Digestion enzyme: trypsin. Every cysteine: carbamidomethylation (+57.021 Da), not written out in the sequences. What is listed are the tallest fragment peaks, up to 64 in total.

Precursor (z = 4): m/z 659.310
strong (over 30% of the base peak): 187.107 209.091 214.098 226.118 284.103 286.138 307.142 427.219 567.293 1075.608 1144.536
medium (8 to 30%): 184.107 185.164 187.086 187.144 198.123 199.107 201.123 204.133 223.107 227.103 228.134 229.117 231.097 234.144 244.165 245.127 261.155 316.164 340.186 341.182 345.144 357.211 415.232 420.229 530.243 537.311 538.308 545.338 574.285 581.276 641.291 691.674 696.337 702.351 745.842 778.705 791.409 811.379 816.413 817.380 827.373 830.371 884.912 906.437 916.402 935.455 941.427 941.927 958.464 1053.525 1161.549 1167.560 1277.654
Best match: WNFDNRPYIFHGEYVEFLCK [fairly high, 90%]
Formula: C125H168N30O32S; Theoretical neutral mass: 2633.2162 Da; Share of listed intensity explained: 25%; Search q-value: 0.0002; Stretches of unproven order: W1-N2, F3-F10, G12-E13, Y14-V15, C19-K20
Assignments:
y2: 307.142
y3: 420.229
y4: 567.293
y5: 696.337
y7: 958.464
y9: 1144.536
y10++: 641.291
y18++: 1167.560
y18+++: 778.705
b11++: 745.842
y7-NH3: 941.427
b2-NH3: 284.103
b13-NH3++: 830.371